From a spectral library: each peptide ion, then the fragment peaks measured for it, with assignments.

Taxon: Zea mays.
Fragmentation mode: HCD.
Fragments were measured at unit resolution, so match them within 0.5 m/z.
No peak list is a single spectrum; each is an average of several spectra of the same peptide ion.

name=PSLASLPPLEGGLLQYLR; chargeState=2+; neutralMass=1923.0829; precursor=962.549
m/z  Height  Annotation
157.2  24
167.1  62  b2-H2O
175.1  19  y1
183.2  22
185.1  66  b2
202.2  17
254.2  37
272.2  30
280.3  117  b3-H2O
281.2  17
298.2  94  b3
299.2  19
340.3  21
341.3  49  a4
349.2  78
350.2  27
351.2  39  b4-H2O
367.3  58
369.3  106  b4
370.2  20  b4 isotope
420.3  52
421.3  25
428.4  17
437.3  38
438.3  98  b5-H2O
439.2  23  b5-H2O isotope
451.3  17  y3
456.3  67  b5
462.3  112
463.4  34
480.4  31
523.4  56
524.4  23
533.4  54
541.4  84  a6
542.4  25
551.4  93  b6-H2O
552.4  31
569.4  40  b6
630.2  36
678.7  433  y12++
679.6  47
692.6  16  y5
919.7  99  y8
920.6  52  y8 isotope
1048.7  38  y9
1049.6  26  y9 isotope
1161.7  21  y10
1258.8  114  y11
1259.8  97  y11 isotope
1260.8  19
1337.8  25  y12-H2O
1338.8  57  y12-NH3
1339.8  32  y12-NH3 isotope
1355.9  999  y12
1356.8  816  y12 isotope
1357.9  233
1468.9  52  y13
1470.0  49  y13 isotope
1556.0  60  y14
1557.0  58  y14 isotope
1558.0  18
1627.0  21  y15
1628.0  22  y15 isotope
Estimated confidence: secure

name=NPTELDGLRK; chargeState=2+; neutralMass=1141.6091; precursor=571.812
m/z  Height  Annotation
129.3  220
130.3  162
131.1  206
147.2  169  y1
171.1  194
175.2  117
181.1  105
184.1  202  a2
185.2  296
187.1  188
195.1  227  b2-NH3
199.1  177
203.0  181
212.1  339  b2
213.0  174
215.1  98
225.1  129
231.1  118
242.1  144
244.1  103
251.0  115
254.0  99
279.0  122
294.2  257
295.1  139
296.1  127
310.1  104
328.1  99
338.1  99
345.2  179
351.2  125  y6++
406.4  106
424.1  117  b4-H2O
441.3  101
442.2  158  b4
457.3  282
460.2  128
466.2  230  y8++
473.3  784  y4
474.3  156  y4 isotope
485.2  115
498.8  112
506.0  169
514.9  999  y9++
533.9  402
554.4  351
562.5  118
563.3  467
588.3  502  y5
589.4  157  y5 isotope
684.4  108  y6-NH3
701.3  628  y6
702.3  412
800.3  114
803.3  115
812.4  115
813.4  104
830.4  615  y7
831.4  285  y7 isotope
913.4  130
929.4  167
931.4  651  y8
932.4  300  y8 isotope
969.4  122
Estimated confidence: secure